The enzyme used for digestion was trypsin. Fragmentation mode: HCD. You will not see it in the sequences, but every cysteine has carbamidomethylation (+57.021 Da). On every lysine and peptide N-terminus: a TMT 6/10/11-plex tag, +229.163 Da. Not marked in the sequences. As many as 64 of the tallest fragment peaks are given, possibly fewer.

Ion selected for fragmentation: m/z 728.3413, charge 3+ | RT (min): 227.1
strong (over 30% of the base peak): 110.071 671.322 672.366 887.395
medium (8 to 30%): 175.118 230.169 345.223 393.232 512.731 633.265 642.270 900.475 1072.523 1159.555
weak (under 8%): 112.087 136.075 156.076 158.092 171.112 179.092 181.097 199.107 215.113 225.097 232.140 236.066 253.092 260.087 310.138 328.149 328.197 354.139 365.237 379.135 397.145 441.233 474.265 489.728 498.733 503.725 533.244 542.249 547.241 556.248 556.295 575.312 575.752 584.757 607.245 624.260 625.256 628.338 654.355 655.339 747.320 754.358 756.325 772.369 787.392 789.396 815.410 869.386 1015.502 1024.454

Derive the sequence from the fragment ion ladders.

Precursor m/z 728.3413, charge 3+, neutral mass 2182.002 Da.

Reading from the C-terminal end, the y series starts at water plus a proton (19.018):
y1 175.118: +156.100 = R
y2 232.140: +57.022 = G
y3 345.223: +113.083 = L/I
y4 474.265: +129.042 = E
y5 575.312: +101.047 = T
y6 672.366: +97.054 = P
y7 787.392: +115.026 = D
y8 900.475: +113.083 = L/I
y9 1015.502: +115.027 = D
y10 1072.523: +57.021 = G
y11 1159.555: +87.032 = S
Delta mass, final y ion to intact peptide (MH+): 1023.45 = an unread stretch

From the N-terminus, the b series, with one proton (1.007) as its origin:
b1 393.232: +392.225 = Y with the terminal +229.16
b2 556.295: +163.063 = Y
b3 671.322: +115.027 = D
b4 772.369: +101.047 = T
b5 887.395: +115.026 = D
b6 1024.454: +137.059 = H

Peptide matched to the spectrum: YYDTDHSGDLDPTELGR, computed mass 2182.002 Da. Caveat: nothing in these steps tells L from I.

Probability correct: 99%
Identified fragments: Imm-H = 110.071, Imm-R-NH3 = 112.087, Imm-Y = 136.075, y1-NH3 = 158.092, LG internal = 171.112, y1 = 175.118, PT-H2O internal = 181.097, PT internal = 199.107, y2-NH3 = 215.113, HS internal = 225.097, intact tag = 230.169, y2 = 232.140, DH internal = 253.092, SGD internal = 260.087, PTE-H2O internal = 310.138, PTE internal = 328.149, y3-NH3 = 328.197, y3 = 345.223, TDH internal = 354.139, a1 = 365.237, b1 = 393.232, DHSG internal = 397.145, PTEL internal = 441.233, y4 = 474.265, b6-H2O^2 = 503.725, b6^2 = 512.731, b7-H2O^2 = 547.241, b7^2 = 556.248, b2 = 556.295, y5 = 575.312, b8-H2O^2 = 575.752, b8^2 = 584.757, b9-H2O^2 = 633.265, b9^2 = 642.270, y6-H2O = 654.355, y6-NH3 = 655.339, b3 = 671.322, y6 = 672.366, b11-H2O^2 = 747.320, b4-H2O = 754.358, b11^2 = 756.325, b4 = 772.369, y7 = 787.392, b5-H2O = 869.386, b5 = 887.395, y8 = 900.475, y9 = 1015.502, b6 = 1024.454, y10 = 1072.523, y11 = 1159.555